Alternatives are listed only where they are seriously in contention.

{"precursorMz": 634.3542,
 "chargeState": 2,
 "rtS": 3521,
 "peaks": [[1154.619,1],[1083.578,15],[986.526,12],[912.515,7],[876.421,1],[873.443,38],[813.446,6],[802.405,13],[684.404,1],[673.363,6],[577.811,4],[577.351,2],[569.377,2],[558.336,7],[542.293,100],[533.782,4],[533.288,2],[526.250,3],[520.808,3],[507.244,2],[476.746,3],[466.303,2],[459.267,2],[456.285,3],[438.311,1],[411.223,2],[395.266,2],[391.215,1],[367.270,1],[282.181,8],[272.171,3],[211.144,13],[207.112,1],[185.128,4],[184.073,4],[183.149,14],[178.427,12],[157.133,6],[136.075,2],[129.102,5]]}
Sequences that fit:
* LAPLAEDVRGNL: 0.99
Molecular formula: C55H94N16O18; Calculated mass: 1266.6932 Da; Mass error: +0.5 ppm; Explained intensity: 82%; Backbone bonds with an ion: 8 of 11; Measured neutral mass: 1266.694 Da; Specificity: one end was not made by the enzyme; Order taken from the database: R9-L12
Explained peaks:
  157.133 a2
  183.149 internal PL-CO
  185.128 b2
  211.144 internal PL
  282.181 b3
  367.270 a4
  395.266 b4
  411.223 internal PLAE
  438.311 a5
  459.267 y4
  466.303 b5
  526.250 internal PLAED
  533.288 y10-H2O++
  533.782 y10-NH3++
  542.293 y10++
  558.336 y5
  577.811 y11++
  673.363 y6
  802.405 y7
  873.443 y8
  986.526 y9
  1083.578 y10
  1154.619 y11

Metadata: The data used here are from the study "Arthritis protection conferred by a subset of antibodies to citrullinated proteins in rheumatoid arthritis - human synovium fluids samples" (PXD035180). Taxon: Homo sapiens. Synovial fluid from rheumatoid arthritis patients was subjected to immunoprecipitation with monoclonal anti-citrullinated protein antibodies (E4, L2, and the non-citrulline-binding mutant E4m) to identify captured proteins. The sample: material: synovial fluid, immunoprecipitated; clinical group: rheumatoid arthritis. The proteins were cleaved with trypsin. Fragmentation: HCD; instrument: Orbitrap Fusion Lumos.